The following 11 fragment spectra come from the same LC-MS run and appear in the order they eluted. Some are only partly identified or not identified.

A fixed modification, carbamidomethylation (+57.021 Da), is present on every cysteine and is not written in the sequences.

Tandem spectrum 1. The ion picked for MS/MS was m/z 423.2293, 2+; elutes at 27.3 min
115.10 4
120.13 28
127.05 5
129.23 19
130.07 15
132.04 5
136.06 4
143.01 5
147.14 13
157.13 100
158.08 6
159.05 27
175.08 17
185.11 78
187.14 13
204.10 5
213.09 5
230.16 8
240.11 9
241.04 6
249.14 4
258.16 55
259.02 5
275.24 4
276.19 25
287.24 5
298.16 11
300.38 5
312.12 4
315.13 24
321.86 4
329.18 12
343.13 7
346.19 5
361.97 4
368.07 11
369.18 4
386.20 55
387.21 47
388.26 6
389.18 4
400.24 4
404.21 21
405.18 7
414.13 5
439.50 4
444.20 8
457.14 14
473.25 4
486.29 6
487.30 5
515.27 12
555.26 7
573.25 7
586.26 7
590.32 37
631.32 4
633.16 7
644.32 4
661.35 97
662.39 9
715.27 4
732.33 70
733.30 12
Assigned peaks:
147.14	y1
276.19	y2
404.21	y3
590.32	y4
661.35	y5
732.33	y6
185.11	b2
258.16	y2-H2O
386.20	y3-H2O
573.25	y4-NH3
644.32	y5-NH3
157.13	a2
159.05	immonium W
405.18	y3 iso1
662.39	y5 iso1
733.30	y6 iso1
ID: IAAWQEK
ID confidence: firm
Formula: C39H60N10O11 | Share of listed intensity explained: 60% | Residues the ladder does not order: none

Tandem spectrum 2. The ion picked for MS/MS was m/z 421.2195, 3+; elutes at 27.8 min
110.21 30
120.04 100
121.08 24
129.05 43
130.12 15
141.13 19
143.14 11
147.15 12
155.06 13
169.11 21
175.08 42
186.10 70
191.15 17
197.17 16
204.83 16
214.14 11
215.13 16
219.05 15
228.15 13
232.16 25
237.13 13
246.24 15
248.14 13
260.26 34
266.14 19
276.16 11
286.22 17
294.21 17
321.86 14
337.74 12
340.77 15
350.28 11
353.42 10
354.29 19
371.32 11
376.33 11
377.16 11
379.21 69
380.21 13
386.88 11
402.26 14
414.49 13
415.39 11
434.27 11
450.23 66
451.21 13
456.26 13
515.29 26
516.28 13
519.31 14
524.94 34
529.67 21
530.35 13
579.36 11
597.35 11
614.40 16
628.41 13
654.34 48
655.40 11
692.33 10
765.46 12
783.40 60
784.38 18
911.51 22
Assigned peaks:
175.08	y1
232.16	y2
379.21	y3
450.23	y4
597.35	y5
654.34	y6
783.40	y7
911.51	y8
456.26	y8(2+)
524.94	y9(2+)
214.14	b2
215.13	y2-NH3
186.10	a2
110.21	immonium H
120.04	immonium F
380.21	y3 iso1
451.21	y4 iso1
655.40	y6 iso1
784.38	y7 iso1
ID: NVHKEGFAFGR
ID confidence: firm
Formula: C57H84N18O15 | Share of listed intensity explained: 49% | Residues the ladder does not order: N1-V2

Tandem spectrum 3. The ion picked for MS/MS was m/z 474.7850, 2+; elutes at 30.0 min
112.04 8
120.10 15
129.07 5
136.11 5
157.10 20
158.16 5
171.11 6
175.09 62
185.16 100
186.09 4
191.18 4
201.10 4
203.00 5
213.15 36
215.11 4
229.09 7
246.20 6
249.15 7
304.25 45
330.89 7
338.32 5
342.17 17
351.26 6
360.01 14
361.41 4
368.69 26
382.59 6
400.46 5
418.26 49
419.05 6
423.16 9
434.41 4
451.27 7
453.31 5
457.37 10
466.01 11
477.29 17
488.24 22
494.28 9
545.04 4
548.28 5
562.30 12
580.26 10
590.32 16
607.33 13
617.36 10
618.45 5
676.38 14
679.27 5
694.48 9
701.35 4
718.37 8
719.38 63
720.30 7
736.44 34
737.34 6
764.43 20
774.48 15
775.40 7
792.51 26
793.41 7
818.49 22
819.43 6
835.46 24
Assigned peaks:
175.09	y1
494.28	y3
607.33	y4
304.25	y4(2+)
736.44	y5
368.69	y5(2+)
835.46	y6
418.26	y6(2+)
213.15	b2
342.17	b3
774.48	b6
157.10	y1-H2O
477.29	y3-NH3
718.37	y5-H2O
719.38	y5-NH3
818.49	y6-NH3
185.16	a2
590.32	y4-NH3 or a5
466.01	precursor-H2O(2+)
136.11	immonium Y
720.30	y5-NH3 iso1
737.34	y5 iso1
775.40	b6 iso1
819.43	y6-NH3 iso1
ID: IVELYRR
ID confidence: good
Formula: C43H73N13O11 | Share of listed intensity explained: 66% | Residues the ladder does not order: Y5-R6

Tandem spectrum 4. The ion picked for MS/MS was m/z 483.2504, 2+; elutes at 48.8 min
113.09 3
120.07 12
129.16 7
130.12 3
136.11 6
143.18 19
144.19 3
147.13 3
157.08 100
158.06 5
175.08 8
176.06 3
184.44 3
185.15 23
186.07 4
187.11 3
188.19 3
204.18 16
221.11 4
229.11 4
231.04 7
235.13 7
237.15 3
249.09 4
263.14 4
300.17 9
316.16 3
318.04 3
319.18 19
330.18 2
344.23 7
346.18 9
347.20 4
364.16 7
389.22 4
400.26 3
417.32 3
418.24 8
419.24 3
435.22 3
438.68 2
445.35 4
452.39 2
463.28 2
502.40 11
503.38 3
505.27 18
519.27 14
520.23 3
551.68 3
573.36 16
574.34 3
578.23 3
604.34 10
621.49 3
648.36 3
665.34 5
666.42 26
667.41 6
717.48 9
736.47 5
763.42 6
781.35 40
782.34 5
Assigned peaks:
147.13	y1
204.18	y2
319.18	y3
418.24	y4
519.27	y5
666.42	y6
781.35	y7
185.15	b2
300.17	b3
129.16	y1-H2O
400.26	y4-H2O
648.36	y6-H2O
763.42	y7-H2O
157.08	a2
120.07	immonium F
520.23	y5 iso1
667.41	y6 iso1
782.34	y7 iso1
ID: AIDFTVDGK
ID confidence: firm
Formula: C43H68N10O15 | Share of listed intensity explained: 55% | Residues the ladder does not order: A1-I2

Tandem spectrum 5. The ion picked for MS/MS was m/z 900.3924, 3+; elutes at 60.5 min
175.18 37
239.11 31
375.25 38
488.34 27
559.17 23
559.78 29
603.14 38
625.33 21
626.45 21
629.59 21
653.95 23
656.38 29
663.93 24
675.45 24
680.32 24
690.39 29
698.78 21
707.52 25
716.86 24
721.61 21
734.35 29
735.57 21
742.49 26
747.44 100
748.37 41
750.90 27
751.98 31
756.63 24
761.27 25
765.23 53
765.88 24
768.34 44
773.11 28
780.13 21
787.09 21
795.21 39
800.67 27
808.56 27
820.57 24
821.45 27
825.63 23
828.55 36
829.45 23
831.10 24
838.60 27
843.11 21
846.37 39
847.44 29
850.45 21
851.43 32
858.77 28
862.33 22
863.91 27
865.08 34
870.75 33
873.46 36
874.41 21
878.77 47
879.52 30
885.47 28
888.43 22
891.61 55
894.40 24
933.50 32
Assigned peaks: no ion series assigned
ID: no confident match

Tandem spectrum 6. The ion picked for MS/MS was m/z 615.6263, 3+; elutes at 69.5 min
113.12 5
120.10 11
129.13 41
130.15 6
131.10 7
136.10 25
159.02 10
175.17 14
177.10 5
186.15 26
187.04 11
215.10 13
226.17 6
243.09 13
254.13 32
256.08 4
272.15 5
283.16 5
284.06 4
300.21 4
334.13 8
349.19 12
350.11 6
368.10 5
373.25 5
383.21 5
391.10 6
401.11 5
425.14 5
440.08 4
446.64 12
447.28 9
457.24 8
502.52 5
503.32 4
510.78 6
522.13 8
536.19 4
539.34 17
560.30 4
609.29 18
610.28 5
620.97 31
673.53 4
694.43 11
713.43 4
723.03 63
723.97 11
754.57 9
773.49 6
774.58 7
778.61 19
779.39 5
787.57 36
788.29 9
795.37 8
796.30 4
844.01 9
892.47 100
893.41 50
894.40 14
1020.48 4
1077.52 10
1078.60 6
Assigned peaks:
175.17	y1
391.10	y3
522.13	y4
609.29	y5
795.37	y6
892.47	y7
446.64	y7(2+)
1020.48	y8
510.78	y8(2+)
1077.52	y9
539.34	y9(2+)
620.97	y10(2+)
694.43	y11(2+)
723.03	y12(2+)
787.57	y13(2+)
844.01	y14(2+)
401.11	b4
254.13	b3-H2O
383.21	b4-H2O
131.10	a2
778.61	b14(2+) or y13-H2O(2+)
120.10	immonium F
136.10	immonium Y
610.28	y5 iso1
796.30	y6 iso1
893.41	y7 iso1
1078.60	y9 iso1
ID: GTIEGFYGKPWSMTDR
ID confidence: firm
Formula: C83H121N21O25S | Share of listed intensity explained: 63% | Residues the ladder does not order: G1-T2, T14-D15

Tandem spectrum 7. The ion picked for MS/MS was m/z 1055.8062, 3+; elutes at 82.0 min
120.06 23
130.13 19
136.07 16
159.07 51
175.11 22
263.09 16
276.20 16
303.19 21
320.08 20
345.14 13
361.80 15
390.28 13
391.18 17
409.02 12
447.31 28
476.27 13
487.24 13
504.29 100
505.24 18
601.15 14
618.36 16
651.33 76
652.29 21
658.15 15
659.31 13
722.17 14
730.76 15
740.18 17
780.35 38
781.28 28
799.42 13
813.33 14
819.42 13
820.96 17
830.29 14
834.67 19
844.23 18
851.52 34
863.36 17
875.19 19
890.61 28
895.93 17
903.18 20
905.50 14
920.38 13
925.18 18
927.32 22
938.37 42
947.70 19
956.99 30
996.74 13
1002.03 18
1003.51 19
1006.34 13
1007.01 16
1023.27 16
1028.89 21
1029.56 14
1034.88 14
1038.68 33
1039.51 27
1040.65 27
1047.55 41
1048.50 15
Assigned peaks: no ion series assigned
ID: no confident match

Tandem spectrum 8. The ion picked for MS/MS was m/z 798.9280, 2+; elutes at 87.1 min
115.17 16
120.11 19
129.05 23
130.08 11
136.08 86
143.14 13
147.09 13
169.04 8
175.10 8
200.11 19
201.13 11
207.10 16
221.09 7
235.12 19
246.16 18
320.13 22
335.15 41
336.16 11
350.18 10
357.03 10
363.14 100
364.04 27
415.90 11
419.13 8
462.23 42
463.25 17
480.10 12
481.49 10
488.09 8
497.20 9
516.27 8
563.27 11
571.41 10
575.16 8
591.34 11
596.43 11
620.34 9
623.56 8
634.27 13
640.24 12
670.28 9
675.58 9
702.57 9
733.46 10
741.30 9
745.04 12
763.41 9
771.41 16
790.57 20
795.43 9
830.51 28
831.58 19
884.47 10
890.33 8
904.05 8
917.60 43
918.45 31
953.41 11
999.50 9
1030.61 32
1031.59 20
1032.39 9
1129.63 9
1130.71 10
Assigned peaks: no ion series assigned
ID: unidentified

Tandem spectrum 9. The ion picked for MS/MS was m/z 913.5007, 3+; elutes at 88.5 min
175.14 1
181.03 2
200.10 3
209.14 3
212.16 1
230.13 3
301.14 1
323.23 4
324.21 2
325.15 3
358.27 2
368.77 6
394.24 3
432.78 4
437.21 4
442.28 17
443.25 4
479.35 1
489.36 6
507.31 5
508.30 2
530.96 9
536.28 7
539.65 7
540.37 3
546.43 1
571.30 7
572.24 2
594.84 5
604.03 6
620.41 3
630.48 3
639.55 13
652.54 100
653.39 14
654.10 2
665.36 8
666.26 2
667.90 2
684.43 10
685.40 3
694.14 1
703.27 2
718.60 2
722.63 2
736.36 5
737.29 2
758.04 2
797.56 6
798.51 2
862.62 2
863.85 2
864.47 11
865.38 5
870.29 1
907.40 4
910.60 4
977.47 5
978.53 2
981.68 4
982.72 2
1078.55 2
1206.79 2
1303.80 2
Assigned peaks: no ion series assigned
ID: none found

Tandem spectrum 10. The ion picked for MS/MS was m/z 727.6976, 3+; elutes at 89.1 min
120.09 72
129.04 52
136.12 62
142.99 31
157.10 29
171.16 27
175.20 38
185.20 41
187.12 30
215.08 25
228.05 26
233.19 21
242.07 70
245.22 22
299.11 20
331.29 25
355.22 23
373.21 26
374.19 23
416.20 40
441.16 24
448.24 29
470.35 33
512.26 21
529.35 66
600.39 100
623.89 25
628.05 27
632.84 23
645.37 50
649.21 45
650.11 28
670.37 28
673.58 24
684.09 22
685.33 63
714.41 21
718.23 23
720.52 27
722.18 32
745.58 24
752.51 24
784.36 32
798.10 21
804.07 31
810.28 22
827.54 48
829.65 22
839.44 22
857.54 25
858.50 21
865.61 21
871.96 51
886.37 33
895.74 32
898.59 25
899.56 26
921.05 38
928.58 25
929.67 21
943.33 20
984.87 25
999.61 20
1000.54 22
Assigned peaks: no ion series assigned
ID: unknown

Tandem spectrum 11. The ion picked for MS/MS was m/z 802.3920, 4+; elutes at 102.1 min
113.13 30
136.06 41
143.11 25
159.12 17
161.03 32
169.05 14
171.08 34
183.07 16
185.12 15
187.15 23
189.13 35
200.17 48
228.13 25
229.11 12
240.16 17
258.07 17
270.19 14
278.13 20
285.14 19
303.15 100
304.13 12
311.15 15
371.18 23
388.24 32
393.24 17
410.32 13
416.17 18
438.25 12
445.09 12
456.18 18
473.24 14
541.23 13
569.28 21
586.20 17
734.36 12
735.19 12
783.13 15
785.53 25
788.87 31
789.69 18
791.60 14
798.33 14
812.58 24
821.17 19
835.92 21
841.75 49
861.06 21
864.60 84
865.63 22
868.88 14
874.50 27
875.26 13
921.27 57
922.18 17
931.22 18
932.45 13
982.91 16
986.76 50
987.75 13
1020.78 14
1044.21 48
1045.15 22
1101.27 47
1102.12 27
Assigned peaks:
278.13	y2
785.53	y12(2+)
821.17	y13(2+)
864.60	y14(2+)
921.27	y15(2+)
986.76	y16(2+)
1044.21	y17(2+)
1101.27	y18(2+)
788.87	y19(3+)
841.75	y21(3+)
189.13	b2
303.15	b3
416.17	b4
473.24	b5
586.20	b6
171.08	b2-H2O
285.14	b3-H2O
456.18	b5-NH3
569.28	b6-NH3
161.03	a2
136.06	immonium Y
ID: GMNIGIVSAYNDMLSAHAVYYRYPELMK
ID confidence: firm
Formula: C144H220N36O41S3 | Share of listed intensity explained: 50% | Residues the ladder does not order: G1-M2, S8-A9, H17-L26, M27-K28

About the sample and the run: The study's record names Rhizobium sp. Leaf68 and Sphingomonas sp. Leaf257. Digestion protease: trypsin. Peptides were fragmented with HCD and the spectra were recorded on Orbitrap Fusion. Fragment tolerance: 0.5 m/z.